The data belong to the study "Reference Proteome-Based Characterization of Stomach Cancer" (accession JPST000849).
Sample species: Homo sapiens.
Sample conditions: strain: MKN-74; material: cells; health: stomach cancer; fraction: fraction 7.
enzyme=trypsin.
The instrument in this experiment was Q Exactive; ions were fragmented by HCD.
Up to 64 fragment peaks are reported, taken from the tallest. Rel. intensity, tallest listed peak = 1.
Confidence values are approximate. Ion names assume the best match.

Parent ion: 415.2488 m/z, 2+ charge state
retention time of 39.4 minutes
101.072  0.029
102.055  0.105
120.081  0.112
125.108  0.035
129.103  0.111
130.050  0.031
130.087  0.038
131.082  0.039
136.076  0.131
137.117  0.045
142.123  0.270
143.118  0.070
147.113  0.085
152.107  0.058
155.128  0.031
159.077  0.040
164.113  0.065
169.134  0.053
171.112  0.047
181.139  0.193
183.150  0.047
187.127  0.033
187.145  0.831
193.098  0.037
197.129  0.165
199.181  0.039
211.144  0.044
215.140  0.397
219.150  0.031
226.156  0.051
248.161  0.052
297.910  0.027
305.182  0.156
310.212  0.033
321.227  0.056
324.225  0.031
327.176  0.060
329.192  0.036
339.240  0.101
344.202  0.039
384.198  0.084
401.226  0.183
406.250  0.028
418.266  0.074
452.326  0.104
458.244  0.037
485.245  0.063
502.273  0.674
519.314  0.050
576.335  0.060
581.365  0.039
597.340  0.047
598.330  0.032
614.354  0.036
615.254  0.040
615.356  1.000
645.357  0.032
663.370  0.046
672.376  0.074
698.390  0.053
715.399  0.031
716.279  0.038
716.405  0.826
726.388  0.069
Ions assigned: internal TG-CO (131.082) | Y immonium (136.076) | internal TG (159.077) | y1-NH3 (164.113) | y1 (181.139) | a2 (187.145) | b2-H2O (197.129) | b2 (215.140) | b3-H2O (310.212) | y2-NH3 (327.176) | y2 (344.202) | y3-NH3 (384.198) | y3 (401.226) | y4-NH3 (485.245) | y4 (502.273) | y5-NH3 (598.330) | y5 (615.356) | y6-H2O (698.390) | y6 (716.405)
Candidate: ITITGYR[Label:13C(6)] (99%)
Modifications: a heavy SILAC label on R7
Elemental formula: C31[13C]6H62N10O11
Intensity explained: 65%
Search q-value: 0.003
Neutral mass: 828.483 Da
Stretches of unproven order: none